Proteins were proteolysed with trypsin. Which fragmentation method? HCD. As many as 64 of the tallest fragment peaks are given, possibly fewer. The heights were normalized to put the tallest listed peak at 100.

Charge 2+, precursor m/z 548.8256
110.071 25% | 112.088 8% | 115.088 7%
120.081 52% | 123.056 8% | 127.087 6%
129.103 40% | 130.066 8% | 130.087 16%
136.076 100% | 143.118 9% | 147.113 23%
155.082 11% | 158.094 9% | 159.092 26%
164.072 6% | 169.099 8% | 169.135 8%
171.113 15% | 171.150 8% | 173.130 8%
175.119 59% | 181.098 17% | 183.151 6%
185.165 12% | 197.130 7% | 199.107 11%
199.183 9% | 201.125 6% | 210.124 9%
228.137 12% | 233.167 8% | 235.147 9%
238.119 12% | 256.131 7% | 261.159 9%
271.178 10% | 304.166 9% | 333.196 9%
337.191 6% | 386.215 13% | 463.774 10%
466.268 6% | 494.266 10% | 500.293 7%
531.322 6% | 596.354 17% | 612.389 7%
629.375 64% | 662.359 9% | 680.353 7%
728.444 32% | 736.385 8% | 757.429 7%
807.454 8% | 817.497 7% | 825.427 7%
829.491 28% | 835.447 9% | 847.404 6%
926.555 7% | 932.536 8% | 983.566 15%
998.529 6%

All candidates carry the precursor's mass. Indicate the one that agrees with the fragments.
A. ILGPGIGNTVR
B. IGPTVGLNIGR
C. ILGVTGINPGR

B = IGPTVGLNIGR. Per candidate, the matched b and y ions number 2 for A, 7 for B and 2 for C.

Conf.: very strong
Annotation: 175.119 = y1; 629.375 = y6; 728.444 = y7; 829.491 = y8; 463.774 = y9^2+; 983.566 = y10; 171.113 = b2; 158.094 = y1-17; 143.118 = a2; 238.119 = internal GPT-18; 256.131 = internal GPT; 112.088 = R-17 immonium